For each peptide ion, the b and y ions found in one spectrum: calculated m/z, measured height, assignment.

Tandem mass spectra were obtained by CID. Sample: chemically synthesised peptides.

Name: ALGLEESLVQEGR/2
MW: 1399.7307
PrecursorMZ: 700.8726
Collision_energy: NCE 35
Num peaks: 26
232.140 14 y2
242.150 10 b3
351.201 1 y6++
355.234 10 b4
361.183 30 y3
459.238 1 y8++
484.277 14 b5
489.242 100 y4
523.759 3 y9++
580.301 6 y10++
588.310 89 y5
608.812 18 y11++
613.319 21 b6
665.354 7 y12++
700.351 1 b7
788.426 63 y7
813.435 35 b8
912.504 54 b9
917.469 67 y8
1040.562 25 b10
1046.511 73 y9
1159.595 3 y10
1169.605 19 b11
1216.617 19 y11
1226.626 5 b12
1329.701 1 y12

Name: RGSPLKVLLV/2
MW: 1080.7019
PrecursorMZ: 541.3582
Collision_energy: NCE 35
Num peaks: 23
214.130 3 b2
231.170 10 y2
256.153 1 b5++
286.213 1 y5++
301.162 11 b3
320.200 1 b6++
344.254 4 y3
369.735 19 b7++
398.215 1 b4
426.277 69 b8++
434.797 1 y8++
443.323 1 y4
463.308 1 y9++
482.819 100 b9++
511.299 52 b5
571.418 2 y5
639.394 31 b6
684.502 1 y6
738.462 38 b7
781.555 1 y7
851.546 25 b8
925.608 1 y9
964.630 1 b9

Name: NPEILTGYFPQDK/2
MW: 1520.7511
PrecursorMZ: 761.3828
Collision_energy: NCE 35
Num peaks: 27
212.103 1 b2
262.140 4 y2
341.146 16 b3
390.198 2 y3
454.230 27 b4
478.230 1 y8++
487.251 100 y4
534.772 1 y9++
567.314 27 b5
591.314 1 y10++
634.320 52 y5
655.835 4 y11++
668.361 41 b6
704.361 25 y12++
725.383 6 b7
797.383 25 y6
854.404 87 y7
888.446 31 b8
955.452 73 y8
1035.515 68 b9
1068.536 65 y9
1132.567 2 b10
1181.620 19 y10
1260.626 5 b11
1310.663 3 y11
1375.653 5 b12
1407.715 1 y12

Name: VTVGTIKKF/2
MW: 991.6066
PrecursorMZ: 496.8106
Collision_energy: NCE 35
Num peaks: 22
166.086 17 y1
201.123 27 b2
268.184 1 y4++
294.181 23 y2
300.192 1 b3
318.708 1 y5++
347.218 4 y6++
350.224 1 b7++
357.213 3 b4
396.753 100 y7++
414.271 28 b8++
422.276 15 y3
447.276 55 y8++
458.261 2 b5
535.360 13 y4
571.345 8 b6
636.408 12 y5
693.429 56 y6
699.440 8 b7
792.498 54 y7
827.535 33 b8
893.545 6 y8

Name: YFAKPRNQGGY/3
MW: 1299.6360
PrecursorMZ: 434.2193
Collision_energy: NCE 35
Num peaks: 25
182.081 7 y1
239.103 2 y2
255.639 1 b4++
296.124 1 y3
304.166 1 b5++
311.139 11 b2
382.176 2 b3
382.216 2 b6++
396.193 1 y7++
424.183 1 y4
439.238 1 b7++
460.241 3 y8++
495.759 100 y9++
503.267 2 b8++
510.271 1 b4
531.778 7 b9++
538.226 1 y5
560.288 25 b10++
569.294 28 y10++
607.324 1 b5
694.327 1 y6
763.425 1 b6
791.379 4 y7
877.468 1 b7
919.474 1 y8

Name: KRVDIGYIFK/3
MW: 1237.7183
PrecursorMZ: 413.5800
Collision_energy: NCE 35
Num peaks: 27
143.105 2 b2++
147.113 20 y1
204.136 4 y3++
250.153 35 b4++
285.668 31 y4++
294.181 36 y2
306.695 16 b5++
314.179 19 y5++
335.206 6 b6++
370.721 12 y6++
384.272 2 b3
407.265 84 y3
428.234 1 y7++
473.279 22 b8++
477.768 4 y8++
499.299 24 b4
546.814 33 b9++
555.819 48 y9++
570.329 57 y4
612.383 7 b5
627.350 100 y5
669.404 2 b6
740.434 35 y6
832.468 2 b7
855.461 2 y7
945.552 2 b8
954.529 1 y8

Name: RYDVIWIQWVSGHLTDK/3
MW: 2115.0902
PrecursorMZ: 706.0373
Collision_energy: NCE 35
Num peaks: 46
218.103 1 b3++
262.140 3 y2
267.637 1 b4++
307.169 1 y5++
320.172 1 b2
324.179 1 b5++
335.680 1 y6++
363.187 9 y3
379.196 5 y7++
417.219 13 b6++
428.730 11 y8++
435.199 6 b3
473.761 10 b7++
476.271 8 y4
521.769 18 y9++
534.267 12 b4
537.790 7 b8++
585.799 9 y10++
613.330 13 y5
630.830 39 b9++
642.341 18 y11++
647.351 56 b5
670.352 41 y6
680.364 15 b10++
723.880 4 b11++
752.391 4 b12++
757.384 100 y7
820.920 22 b13++
833.430 78 b6
841.457 5 y14++
856.452 60 y8
877.462 20 b14++
898.970 1 y15++
927.986 18 b15++
946.515 39 b7
980.502 3 y16++
1042.532 60 y9
1074.573 62 b8
1170.590 17 y10
1260.652 9 b9
1283.674 4 y11
1359.721 3 b10
1446.753 1 b11
1469.754 1 y12
1503.774 1 b12
1681.906 1 y14

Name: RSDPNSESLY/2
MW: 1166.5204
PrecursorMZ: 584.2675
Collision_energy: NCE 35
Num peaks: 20
182.081 26 y1
244.140 1 b2
295.165 13 y2
329.151 1 b6++
359.167 5 b3
382.197 15 y3
393.672 3 b7++
437.188 15 b8++
456.220 1 b4
493.731 65 b9++
511.240 6 y4
570.263 6 b5
598.272 2 y5
657.295 9 b6
712.315 1 y6
786.338 39 b7
809.368 3 y7
873.370 35 b8
924.395 1 y8
986.454 100 b9

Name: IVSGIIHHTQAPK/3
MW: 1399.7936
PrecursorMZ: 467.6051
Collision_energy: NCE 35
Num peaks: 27
147.113 1 y1
158.105 1 y3++
213.160 91 b2
222.134 1 y4++
244.166 5 y2
300.192 6 b3
315.203 3 y3
341.188 8 y6++
357.213 3 b4
360.724 2 b7++
429.253 2 b8++
443.261 32 y4
466.259 1 y8++
522.801 5 y9++
544.309 10 y5
551.312 35 y10++
579.325 3 b11++
583.381 2 b6
627.851 5 b12++
644.362 100 y12++
681.368 8 y6
720.440 4 b7
818.427 4 y7
857.499 1 b8
931.511 1 y8
958.547 1 b9
1101.616 1 y10

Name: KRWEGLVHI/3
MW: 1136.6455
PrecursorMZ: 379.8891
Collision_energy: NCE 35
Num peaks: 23
132.102 10 y1
143.105 2 b2++
184.618 1 y3++
241.160 2 y4++
269.161 6 y2
285.203 1 b2
300.666 3 b4++
329.177 1 b5++
334.192 2 y6++
368.229 26 y3
427.232 6 y7++
435.253 12 b7++
471.283 1 b3
481.313 12 y4
503.783 100 b8++
505.283 15 y8++
538.335 11 y5
600.325 1 b4
657.347 1 b5
667.377 1 y6
770.431 1 b6
853.457 3 y7
869.499 1 b7

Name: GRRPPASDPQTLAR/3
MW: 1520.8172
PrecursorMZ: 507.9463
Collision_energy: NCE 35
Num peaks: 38
175.119 1 y1
180.124 1 y3++
185.619 1 b3++
214.130 1 b2
234.146 1 b4++
246.156 1 y2
282.672 1 b5++
294.677 1 y5++
318.190 1 b6++
343.203 2 y6++
359.240 1 y3
361.706 1 b7++
370.231 2 b3
400.717 1 y7++
419.220 100 b8++
444.233 1 y8++
460.288 2 y4
467.746 1 b9++
479.751 1 y9++
528.278 1 y10++
531.776 1 b10++
564.336 1 b5
576.804 2 y11++
582.299 1 b11++
588.346 1 y5
635.374 1 b6
638.841 1 b12++
654.855 1 y12++
674.360 3 b13++
685.399 45 y6
722.406 1 b7
732.905 1 y13++
800.426 1 y7
837.433 1 b8
887.458 1 y8
958.495 1 y9
1055.548 1 y10
1152.601 1 y11